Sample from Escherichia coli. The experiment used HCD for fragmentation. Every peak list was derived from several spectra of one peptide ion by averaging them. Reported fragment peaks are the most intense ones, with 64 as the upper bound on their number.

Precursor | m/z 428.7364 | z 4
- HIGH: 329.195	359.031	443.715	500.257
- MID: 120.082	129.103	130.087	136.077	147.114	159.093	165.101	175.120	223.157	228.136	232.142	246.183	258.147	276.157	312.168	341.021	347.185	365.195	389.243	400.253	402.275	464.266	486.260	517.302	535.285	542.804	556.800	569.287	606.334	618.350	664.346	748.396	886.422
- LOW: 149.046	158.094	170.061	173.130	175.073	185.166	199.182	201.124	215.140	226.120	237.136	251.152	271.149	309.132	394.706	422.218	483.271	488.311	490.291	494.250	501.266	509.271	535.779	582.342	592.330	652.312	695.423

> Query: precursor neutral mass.
1710.916 Da, where the mass equals 4 times (m/z − 1.00728).

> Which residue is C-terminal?
R, that is, arginine.

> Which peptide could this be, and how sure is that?
- DSLQHAPHIIVATPGR - firm, 99%

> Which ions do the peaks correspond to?
158.094 (y1-NH3); 165.101 (y3++); 173.130 (int. SL-CO); 175.073 (a2); 175.120 (y1); 201.124 (int. SL); 223.157 (int. HI-CO); 232.142 (y2); 251.152 (int. HI); 312.168 (y3-NH3); 329.195 (y3); 443.715 (b8++); 483.271 (y5-H2O); 500.257 (b9++); 556.800 (b10++); 582.342 (y6-H2O); 606.334 (b11++); 652.312 (b6); 695.423 (y7-H2O); 886.422 (b8)

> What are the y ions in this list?
y1, y2 and y3.

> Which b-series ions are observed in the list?
b6, b8, b9, b10 and b11.